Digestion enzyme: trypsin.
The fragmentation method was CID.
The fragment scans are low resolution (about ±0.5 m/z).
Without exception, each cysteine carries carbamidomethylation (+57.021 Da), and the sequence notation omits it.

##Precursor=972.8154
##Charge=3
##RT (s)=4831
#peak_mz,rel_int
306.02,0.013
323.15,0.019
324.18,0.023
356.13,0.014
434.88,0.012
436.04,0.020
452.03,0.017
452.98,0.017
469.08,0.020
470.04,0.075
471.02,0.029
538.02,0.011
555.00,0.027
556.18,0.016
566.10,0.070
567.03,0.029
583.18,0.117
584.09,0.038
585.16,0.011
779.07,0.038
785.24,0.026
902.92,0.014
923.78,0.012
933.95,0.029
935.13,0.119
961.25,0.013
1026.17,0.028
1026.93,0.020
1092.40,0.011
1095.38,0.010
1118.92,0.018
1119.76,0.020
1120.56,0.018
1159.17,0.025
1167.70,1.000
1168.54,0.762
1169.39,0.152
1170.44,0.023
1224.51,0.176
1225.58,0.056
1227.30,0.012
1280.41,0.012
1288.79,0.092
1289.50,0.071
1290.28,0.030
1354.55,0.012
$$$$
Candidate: NPEEIPWGQAGAEIVVESTGVFTDKDK - 90%
Observed mass: 2915.424 Da
Peaks accounted for: 324.18 (b3-NH3), 470.04 (b4), 471.02 (b4 isotope), 566.10 (b5-NH3), 567.03 (b5-NH3 isotope), 583.18 (b5), 584.09 (b5 isotope), 779.07 (y22+++), 933.95 (y18++), 935.13 (y26+++), 1026.17 (y20++), 1167.70 (y22++), 1224.51 (y23++), 1288.79 (y24++)